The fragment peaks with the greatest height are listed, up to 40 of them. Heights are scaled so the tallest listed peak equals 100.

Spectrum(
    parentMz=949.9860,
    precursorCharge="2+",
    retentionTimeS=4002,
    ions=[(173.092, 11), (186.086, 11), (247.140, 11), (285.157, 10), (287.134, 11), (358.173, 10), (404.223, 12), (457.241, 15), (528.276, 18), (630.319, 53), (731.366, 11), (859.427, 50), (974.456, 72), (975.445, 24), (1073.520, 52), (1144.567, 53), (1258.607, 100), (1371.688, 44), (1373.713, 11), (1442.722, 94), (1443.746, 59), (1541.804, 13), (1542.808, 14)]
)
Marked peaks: 404.223 -> y(4) | 630.319 -> y(6) | 731.366 -> y(7) | 859.427 -> y(8) | 974.456 -> y(9) | 1073.520 -> y(10) | 1144.567 -> y(11) | 1258.607 -> y(12) | 1371.688 -> y(13) | 1442.722 -> y(14) | 1541.804 -> y(15) | 173.092 -> b(2) | 358.173 -> b(4) | 457.241 -> b(5) | 528.276 -> b(6) | 186.086 -> internal GQ | 285.157 -> internal GQV | 287.134 -> internal TGQ | 1542.808 -> y(15) isotope
First choice: ATGQVAINAVDQTPESAAR (0.99)
Modified residues: none
Elemental formula: C78H131N25O30
Share of listed intensity explained: 86%
Backbone bonds with an ion: 12 of 18
From protein: Cysteine dioxygenase (CHLRE_03g174400v5, A8IE68)
Taxon: Chlamydomonas reinhardtii
Neutral mass: 1897.957 Da
Stretches of unproven order: A1-T2, G3-Q4, P14-E15, S16-R19

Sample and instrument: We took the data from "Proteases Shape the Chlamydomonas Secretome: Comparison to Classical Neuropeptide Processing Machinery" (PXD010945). The sample is from Chlamydomonas reinhardtii. Peptides were generated by digestion with trypsin. The peptides were measured on Orbitrap Fusion.